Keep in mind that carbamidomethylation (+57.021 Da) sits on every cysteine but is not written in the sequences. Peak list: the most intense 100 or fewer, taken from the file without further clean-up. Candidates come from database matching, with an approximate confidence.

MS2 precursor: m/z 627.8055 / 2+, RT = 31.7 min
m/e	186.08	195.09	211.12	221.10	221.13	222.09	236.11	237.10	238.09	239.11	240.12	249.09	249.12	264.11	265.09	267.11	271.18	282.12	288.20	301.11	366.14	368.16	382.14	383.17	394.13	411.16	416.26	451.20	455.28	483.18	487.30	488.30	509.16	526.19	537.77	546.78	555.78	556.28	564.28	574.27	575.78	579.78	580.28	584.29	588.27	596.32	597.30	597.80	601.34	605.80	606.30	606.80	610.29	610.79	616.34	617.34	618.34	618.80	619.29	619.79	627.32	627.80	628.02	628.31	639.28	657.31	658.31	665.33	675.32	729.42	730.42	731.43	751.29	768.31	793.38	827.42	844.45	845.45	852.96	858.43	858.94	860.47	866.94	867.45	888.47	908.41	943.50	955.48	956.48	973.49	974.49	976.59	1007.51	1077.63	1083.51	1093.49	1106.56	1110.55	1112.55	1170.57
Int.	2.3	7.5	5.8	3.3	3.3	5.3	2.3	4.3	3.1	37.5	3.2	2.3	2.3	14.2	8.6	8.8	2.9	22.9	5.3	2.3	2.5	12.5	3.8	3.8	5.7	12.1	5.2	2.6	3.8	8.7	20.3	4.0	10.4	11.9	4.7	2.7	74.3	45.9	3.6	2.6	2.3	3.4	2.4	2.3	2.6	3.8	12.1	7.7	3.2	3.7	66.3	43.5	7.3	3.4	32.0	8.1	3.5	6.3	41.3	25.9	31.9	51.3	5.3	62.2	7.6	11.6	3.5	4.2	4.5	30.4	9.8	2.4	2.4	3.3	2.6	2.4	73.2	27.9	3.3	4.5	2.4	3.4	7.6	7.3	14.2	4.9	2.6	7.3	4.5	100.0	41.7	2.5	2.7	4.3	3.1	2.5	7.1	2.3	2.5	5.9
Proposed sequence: [Carbamyl]-THEDIEAQIR
Match probability: 0.99
Close rivals: none found
Modified residues: carbamylation on the N-terminus; Formula: C51H83N17O20; Monoisotopic mass: 1253.6000 Da; Precursor error: -2.9 ppm; Explained intensity: 66%; Bonds covered: 8 of 9; Protein's organism: Homo sapiens; Measured neutral mass: 1253.596 Da; Order not fixed by the main ion series: I9-R10
Peaks accounted for:
973.49: y8
555.78: y9++
844.45: y7
628.31: precursor++ iso1
627.80: precursor++
556.28: y9++ iso1
974.49: y8 iso1
619.29: precursor-NH3++
239.11: int HE-CO
616.34: y5
729.42: y6
845.45: y7 iso1
619.79: precursor-NH3++ iso1
282.12: b2
487.30: y4
264.11: b2-H2O
411.16: b3
526.19: b4
730.42: y6 iso1
267.11: int HE
617.34: y5 iso1
955.48: y8-H2O
618.80: precursor-H2O++
288.20: y2
416.26: y3
956.48: y8-H2O iso1
488.30: y4 iso1
383.17: a3
382.14: int HED
618.34: y5 iso2
768.31: b6
240.12: int HE-CO iso1
271.18: y2-NH3
546.78: y9-H2O++
827.42: y7-NH3
731.43: y6 iso2
1110.55: y9

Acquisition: Origin (species): Homo sapiens. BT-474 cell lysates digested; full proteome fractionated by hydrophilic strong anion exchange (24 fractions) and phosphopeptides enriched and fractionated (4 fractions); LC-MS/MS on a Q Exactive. Experimental condition: strain: BT-474; material: cultured breast cancer cells; extract: full proteome, hydrophilic strong anion exchange fractionation; fraction: 15. Digestion enzyme: trypsin. Fragmentation by HCD.